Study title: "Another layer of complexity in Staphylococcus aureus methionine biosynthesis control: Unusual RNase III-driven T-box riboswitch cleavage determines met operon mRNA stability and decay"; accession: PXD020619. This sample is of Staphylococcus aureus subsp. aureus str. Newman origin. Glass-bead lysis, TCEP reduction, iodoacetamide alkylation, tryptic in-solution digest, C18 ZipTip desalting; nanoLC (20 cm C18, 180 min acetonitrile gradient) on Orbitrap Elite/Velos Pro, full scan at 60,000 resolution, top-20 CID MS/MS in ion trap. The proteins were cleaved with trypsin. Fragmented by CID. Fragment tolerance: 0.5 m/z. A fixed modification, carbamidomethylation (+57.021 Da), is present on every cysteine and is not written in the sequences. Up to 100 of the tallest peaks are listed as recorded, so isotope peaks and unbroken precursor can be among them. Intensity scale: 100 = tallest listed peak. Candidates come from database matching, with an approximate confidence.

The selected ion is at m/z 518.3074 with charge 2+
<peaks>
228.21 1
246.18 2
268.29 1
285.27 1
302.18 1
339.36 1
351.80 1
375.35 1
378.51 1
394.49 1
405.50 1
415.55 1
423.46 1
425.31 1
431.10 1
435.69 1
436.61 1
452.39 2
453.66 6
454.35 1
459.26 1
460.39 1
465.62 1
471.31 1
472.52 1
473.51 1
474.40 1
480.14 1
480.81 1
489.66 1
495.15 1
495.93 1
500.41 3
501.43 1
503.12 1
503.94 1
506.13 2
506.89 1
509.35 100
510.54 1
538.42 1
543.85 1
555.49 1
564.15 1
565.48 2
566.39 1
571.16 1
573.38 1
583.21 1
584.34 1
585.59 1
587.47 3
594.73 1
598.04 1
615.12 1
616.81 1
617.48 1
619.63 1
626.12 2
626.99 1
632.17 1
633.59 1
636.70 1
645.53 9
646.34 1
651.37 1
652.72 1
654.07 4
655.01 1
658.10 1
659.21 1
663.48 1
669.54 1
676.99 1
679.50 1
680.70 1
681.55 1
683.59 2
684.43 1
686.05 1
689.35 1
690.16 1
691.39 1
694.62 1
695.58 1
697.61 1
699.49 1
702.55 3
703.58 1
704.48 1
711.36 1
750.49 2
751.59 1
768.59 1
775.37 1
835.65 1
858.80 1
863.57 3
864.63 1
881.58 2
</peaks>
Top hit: EGFHILAIK[+8.0142], probability 0.99
Modifications: a heavy SILAC label on K9; Protein: Pyruvate carboxylase (pycA, A0A0H3JRU9); Organism: Staphylococcus aureus; Measured neutral mass: 1034.600 Da; Order not fixed by the main ion series: E1-F3, L6-K9
Peak labels:
452.39: y4
509.35: prec-H2O^2
565.48: y5
702.55: y6
703.58: y6 13C
750.49: b7-H2O
751.59: b7-H2O 13C
863.57: b8-H2O
864.63: b8-H2O 13C